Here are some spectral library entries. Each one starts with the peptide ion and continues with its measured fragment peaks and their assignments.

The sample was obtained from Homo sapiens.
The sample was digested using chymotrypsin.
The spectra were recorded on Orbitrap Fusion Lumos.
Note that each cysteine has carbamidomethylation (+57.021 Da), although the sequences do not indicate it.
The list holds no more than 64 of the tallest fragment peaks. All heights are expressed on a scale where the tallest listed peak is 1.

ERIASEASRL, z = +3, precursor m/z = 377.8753
102.055 : 0.25 [a_1]
129.102 : 0.02
130.050 : 0.07
132.102 : 0.03 [y_1]
141.066 : 0.03 [internal-AS-H2O]
155.081 : 0.04
159.076 : 0.04 [internal-AS]
171.076 : 0.04
175.119 : 0.03
177.118 : 0.03
189.087 : 0.08 [internal-SE-CO]
199.071 : 0.10 [internal-SE-H2O]
204.603 : 0.02
217.081 : 0.08 [internal-SE]
221.642 : 0.02
223.640 : 0.03 [y_4²⁺]
227.114 : 0.08
244.140 : 0.03 [internal-SR]
247.148 : 0.05
251.113 : 0.02
262.150 : 0.16
268.140 : 0.15 [b_2-H2O]
269.123 : 0.18 [b_2-NH3]
270.152 : 0.04 [b_5-H2O²⁺]
271.176 : 0.07 [y_2-NH3]
286.151 : 0.30 [b_2]
288.203 : 0.07 [y_2]
298.152 : 0.03
311.668 : 0.03
313.667 : 0.03
315.176 : 0.06 [internal-ASR]
333.188 : 0.29
353.229 : 0.07
358.208 : 0.03 [y_3-NH3]
371.240 : 0.11 [a_3]
375.235 : 0.59 [y_3]
381.224 : 0.18 [b_3-H2O]
398.254 : 0.04
399.234 : 0.21 [b_3]
424.266 : 0.07
426.209 : 0.07
428.263 : 0.05 [y_4-H2O]
442.278 : 0.16 [a_4]
444.220 : 0.08 [internal-EASR]
446.272 : 1.00 [y_4]
452.261 : 0.16 [b_4-H2O]
462.230 : 0.06
470.272 : 0.37 [b_4]
511.297 : 0.04
521.282 : 0.09
527.291 : 0.02
529.309 : 0.12 [a_5]
531.251 : 0.02
539.293 : 0.38 [b_5-H2O]
549.258 : 0.03
557.304 : 0.49 [b_5]
575.314 : 0.27 [y_5]
626.326 : 0.06
640.331 : 0.03
644.338 : 0.07 [y_6-H2O]
658.349 : 0.10 [a_6]
662.347 : 0.15 [y_6]
668.332 : 0.05 [b_6-H2O]
686.346 : 0.18 [b_6]
Conf.: very strong